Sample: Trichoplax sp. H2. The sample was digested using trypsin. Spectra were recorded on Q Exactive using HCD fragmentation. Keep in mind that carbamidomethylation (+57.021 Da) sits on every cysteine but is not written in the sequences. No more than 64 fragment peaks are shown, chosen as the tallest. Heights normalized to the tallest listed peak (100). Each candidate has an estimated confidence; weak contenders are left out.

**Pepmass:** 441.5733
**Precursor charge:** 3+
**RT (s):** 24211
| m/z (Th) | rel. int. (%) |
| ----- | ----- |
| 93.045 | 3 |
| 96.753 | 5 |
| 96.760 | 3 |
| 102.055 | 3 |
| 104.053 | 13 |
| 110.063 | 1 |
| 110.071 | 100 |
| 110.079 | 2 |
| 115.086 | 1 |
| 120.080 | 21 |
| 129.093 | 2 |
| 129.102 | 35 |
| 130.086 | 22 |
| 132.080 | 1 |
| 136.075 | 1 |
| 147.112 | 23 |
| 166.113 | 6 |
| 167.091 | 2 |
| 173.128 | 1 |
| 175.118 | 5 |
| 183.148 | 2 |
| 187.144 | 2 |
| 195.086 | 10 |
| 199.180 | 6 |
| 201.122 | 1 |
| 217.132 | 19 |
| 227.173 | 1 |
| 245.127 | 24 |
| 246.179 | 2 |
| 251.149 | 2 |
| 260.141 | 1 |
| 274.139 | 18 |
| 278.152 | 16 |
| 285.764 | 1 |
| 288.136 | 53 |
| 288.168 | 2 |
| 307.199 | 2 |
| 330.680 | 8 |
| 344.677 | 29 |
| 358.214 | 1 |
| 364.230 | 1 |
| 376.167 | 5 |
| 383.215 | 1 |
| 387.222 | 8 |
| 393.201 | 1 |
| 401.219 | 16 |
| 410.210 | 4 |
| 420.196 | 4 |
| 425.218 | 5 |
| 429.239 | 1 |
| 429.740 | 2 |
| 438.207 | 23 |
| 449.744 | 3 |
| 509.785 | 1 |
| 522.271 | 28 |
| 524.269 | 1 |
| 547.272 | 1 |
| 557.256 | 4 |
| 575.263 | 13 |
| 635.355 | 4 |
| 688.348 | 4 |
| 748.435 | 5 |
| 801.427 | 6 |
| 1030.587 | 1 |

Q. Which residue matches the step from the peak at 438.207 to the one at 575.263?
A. The interval measures 137.056 and matches histidine (H), residue mass 137.059.

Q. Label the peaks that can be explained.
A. [(147.112, "y1+"), (278.152, "y2+"), (425.218, "y3+"), (522.271, "y4+"), (635.355, "y5+"), (748.435, "y6+"), (195.086, "b2+"), (438.207, "b5+"), (575.263, "b6+"), (288.136, "b6++"), (688.348, "b7+"), (344.677, "b7++"), (801.427, "b8+"), (401.219, "b8++"), (449.744, "b9++"), (129.102, "y1-H2O+"), (130.086, "y1-NH3+"), (260.141, "y2-H2O+"), (420.196, "b5-H2O+"), (557.256, "b6-H2O+"), (167.091, "a2+"), (410.210, "a5+"), (547.272, "a6+"), (199.180, "internal-LI-CO"), (217.132, "internal-PF-CO"), (227.173, "internal-LI"), (245.127, "internal-PF"), (251.149, "internal-HL"), (364.230, "internal-HLI"), (376.167, "internal-PFM"), (104.053, "imm M"), (110.071, "imm H"), (120.080, "imm F")]

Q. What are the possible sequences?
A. HGSVGHLIPFMK
How sure: 0.99

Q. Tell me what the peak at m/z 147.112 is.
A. For m/z 147.112, the assignment is y1+: the last residue (K), charge 1+.

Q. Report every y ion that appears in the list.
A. y1, y2, y3, y4, y5 and y6.

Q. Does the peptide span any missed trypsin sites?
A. No missed cleavages.